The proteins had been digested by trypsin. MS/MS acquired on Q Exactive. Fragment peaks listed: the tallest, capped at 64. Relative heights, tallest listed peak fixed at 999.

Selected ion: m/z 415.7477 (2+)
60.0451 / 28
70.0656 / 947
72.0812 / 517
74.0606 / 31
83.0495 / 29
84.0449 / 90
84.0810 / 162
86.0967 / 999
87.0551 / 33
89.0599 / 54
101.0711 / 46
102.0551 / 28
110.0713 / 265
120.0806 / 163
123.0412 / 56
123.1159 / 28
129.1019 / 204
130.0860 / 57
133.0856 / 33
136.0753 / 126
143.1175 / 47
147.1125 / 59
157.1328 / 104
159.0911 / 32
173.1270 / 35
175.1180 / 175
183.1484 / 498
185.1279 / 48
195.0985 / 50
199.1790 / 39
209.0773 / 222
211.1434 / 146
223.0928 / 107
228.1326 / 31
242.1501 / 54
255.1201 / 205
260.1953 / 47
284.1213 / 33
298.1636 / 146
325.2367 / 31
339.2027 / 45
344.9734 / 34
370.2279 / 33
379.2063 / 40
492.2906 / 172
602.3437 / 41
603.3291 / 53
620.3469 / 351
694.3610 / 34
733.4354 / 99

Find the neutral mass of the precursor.
By the relation M = (m/z − 1.00728) × 2, M is 829.481 Da.

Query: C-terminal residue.
Arginine, symbol R.

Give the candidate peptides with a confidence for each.
PLQLFGR, 99%

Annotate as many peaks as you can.
- y1, 175.1180
- y3, 379.2063
- y4, 492.2906
- y5, 620.3469
- y6, 733.4354
- b2, 211.1434
- b3, 339.2027
- y5-17, 603.3291
- a2, 183.1484
- internal LQ, 242.1501
- immonium P, 70.0656
- immonium Q-17, 84.0449
- immonium L/I, 86.0967
- immonium Q, 101.0711
- immonium F, 120.0806

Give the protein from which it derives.
Vacuolar membrane protein YOR292C (YOR292C, Q08743), residues 2 to 8.

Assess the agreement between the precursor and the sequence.
Theoretical m/z 415.7478; mass error -0.2 ppm.